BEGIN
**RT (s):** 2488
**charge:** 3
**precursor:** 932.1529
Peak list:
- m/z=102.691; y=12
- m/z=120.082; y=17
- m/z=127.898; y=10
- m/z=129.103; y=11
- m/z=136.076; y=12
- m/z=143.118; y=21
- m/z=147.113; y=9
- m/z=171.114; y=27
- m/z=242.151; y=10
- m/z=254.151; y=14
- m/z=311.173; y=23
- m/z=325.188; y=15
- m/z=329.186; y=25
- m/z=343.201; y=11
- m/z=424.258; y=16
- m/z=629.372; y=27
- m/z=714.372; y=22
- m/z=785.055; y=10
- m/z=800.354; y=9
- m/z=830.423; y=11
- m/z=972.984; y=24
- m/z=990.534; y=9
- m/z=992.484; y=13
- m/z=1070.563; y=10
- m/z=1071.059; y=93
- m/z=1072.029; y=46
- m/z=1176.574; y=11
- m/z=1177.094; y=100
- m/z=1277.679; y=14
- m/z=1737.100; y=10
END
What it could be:
1. AVASLPDPVGEVESM(ox)WLRPN(deam)GLQVGR (0.45)
2. AVASLPDPVGEVESMW(ox)LRPN(deam)GLQVGR (0.35)
3. AVASLPDPVGEVESMWLRP(ox)N(deam)GLQVGR (0.05)
Measured neutral mass: 2793.437 Da
Peak assignments (best match): 143.118 a2, 171.114 b2, 242.151 b3, 254.151 internal PVG, 311.173 b4-H2O, 329.186 b4, 424.258 b5-H2O, 629.372 y6, 830.423 y14^2, 972.984 y17^2, 1071.059 y19^2, 1177.094 y21^2

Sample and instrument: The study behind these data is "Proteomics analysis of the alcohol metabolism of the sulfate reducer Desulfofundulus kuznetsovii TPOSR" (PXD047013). The sample was obtained from Desulfofundulus sp. TPOSR. The sample: strain: TPOSR (DSM 110707); genome: GCF_011393055.1; material: cells; treatment: lactate (20 mM) as electron donor; time: mid-exponential phase. Digestion: trypsin. Mass spectrometer: Orbitrap Exploris 480. Fragmentation method: HCD.